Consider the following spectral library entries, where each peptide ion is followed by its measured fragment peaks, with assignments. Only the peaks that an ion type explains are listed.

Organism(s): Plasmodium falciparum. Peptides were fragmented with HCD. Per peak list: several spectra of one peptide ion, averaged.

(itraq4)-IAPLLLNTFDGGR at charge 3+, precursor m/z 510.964
- 145.109 <15.4> (tag ion)
- 158.093 <10.9> (y1-NH3)
- 175.119 <17.0> (y1)
- 183.150 <5.3> (internal-PL-CO)
- 188.104 <3.6> (internal-NT-CO)
- 198.088 <3.8> (internal-NT-H2O)
- 199.181 <5.0> (internal-LL-CO)
- 211.145 <6.8> (internal-PL)
- 215.115 <3.4> (y2-NH3)
- 216.099 <6.5> (internal-NT)
- 227.176 <2.3> (internal-LL)
- 228.135 <8.6> (internal-LN)
- 230.199 <5.7> (a1)
- 232.141 <2.7> (y2)
- 258.194 <13.6> (b1)
- 263.103 <2.3> (internal-FD)
- 272.137 <6.7> (y3-NH3)
- 282.182 <3.9> (internal-APL)
- 289.163 <71.0> (y3)
- 318.146 <2.5> (y6-NH3++)
- 324.229 <4.4> (internal-PLL)
- 329.232 <33.8> (b2)
- 374.674 <3.7> (y7-H2O++)
- 375.168 <2.4> (y7-NH3++)
- 387.163 <5.5> (y4-NH3)
- 395.267 <2.7> (internal-APLL)
- 404.190 <27.8> (y4)
- 426.285 <8.7> (b3)
- 534.232 <2.7> (y5-NH3)
- 539.369 <100.0> (b4)
- 551.259 <29.0> (y5)
- 624.459 <13.4> (a5)
- 652.308 <21.1> (y6)
- 652.454 <43.3> (b5)
- 748.339 <13.4> (y7-H2O)
- 749.326 <19.3> (y7-NH3)
- 765.539 <3.7> (b6)
- 766.350 <30.5> (y7)
- 861.425 <3.6> (y8-H2O)
- 862.410 <7.6> (y8-NH3)
- 879.435 <6.6> (y8)
P(correct): 99%

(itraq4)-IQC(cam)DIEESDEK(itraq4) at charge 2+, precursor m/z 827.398
- 102.055 <3.8> (immonium E)
- 145.108 <69.3> (tag ion)
- 230.198 <20.7> (a1)
- 258.194 <33.3> (b1)
- 291.216 <72.2> (y1)
- 386.253 <19.1> (b2)
- 402.248 <40.4> (y2-H2O)
- 404.125 <6.1> (internal-QC(cam)D)
- 420.259 <100.0> (y2)
- 517.275 <4.8> (y3-H2O)
- 518.293 <6.5> (a3)
- 535.286 <15.9> (y3)
- 546.284 <6.8> (b3)
- 622.318 <37.2> (y4)
- 644.285 <3.6> (b4-NH3)
- 661.312 <75.3> (b4)
- 733.354 <8.0> (y5-H2O)
- 746.402 <6.0> (a5)
- 751.361 <27.3> (y5)
- 774.395 <23.4> (b5)
- 818.391 <7.0> (precursor-H2O++)
- 818.891 <10.4> (precursor-NH3++)
- 862.395 <11.0> (y6-H2O)
- 880.405 <32.3> (y6)
- 903.440 <17.4> (b6)
- 993.490 <28.1> (y7)
- 1032.486 <8.6> (b7)
- 1108.515 <14.1> (y8)
- 1234.540 <10.4> (b9)
- 1268.547 <22.2> (y9)
- 1378.590 <6.5> (y10-H2O)
- 1379.580 <17.6> (y10-NH3)
- 1396.609 <11.2> (y10)
P(correct): 99%

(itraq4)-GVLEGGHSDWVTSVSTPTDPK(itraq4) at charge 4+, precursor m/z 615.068
- 110.071 <6.9> (immonium H)
- 145.108 <6.3> (tag ion)
- 159.092 <7.2> (immonium W)
- 161.092 <1.6> (internal-TS-CO)
- 171.076 <4.9> (internal-TS-H2O)
- 171.113 <4.9> (internal-TP-CO)
- 181.097 <1.6> (internal-TP-H2O)
- 189.087 <2.3> (internal-TS)
- 194.637 <2.3> (y2++)
- 199.108 <3.7> (internal-TP)
- 202.129 <1.5> (b1)
- 273.204 <1.9> (a2)
- 291.215 <17.1> (y1)
- 296.124 <3.0> (internal-PTD-H2O)
- 301.199 <5.8> (b2)
- 314.134 <4.2> (internal-PTD)
- 351.201 <13.1> (y5++)
- 370.257 <2.0> (y2-H2O)
- 388.268 <100.0> (y2)
- 397.718 <5.1> (b7++)
- 401.727 <1.4> (y6++)
- 414.284 <3.9> (b3)
- 441.234 <3.9> (b8++)
- 489.743 <5.3> (b9-H2O++)
- 498.748 <37.9> (b9++)
- 503.296 <2.3> (y3)
- 543.327 <3.7> (b4)
- 582.785 <2.4> (b10-H2O++)
- 591.788 <22.1> (b10++)
- 604.344 <2.4> (y4)
- 641.322 <10.5> (b11++)
- 657.370 <3.8> (b6)
- 682.841 <9.2> (b12-H2O++)
- 691.844 <2.4> (b12++)
- 701.397 <6.8> (y5)
- 726.358 <3.1> (b13-H2O++)
- 794.430 <1.7> (b7)
- 819.412 <1.7> (b15-H2O++)
- 996.489 <3.8> (b9)
P(correct): 99%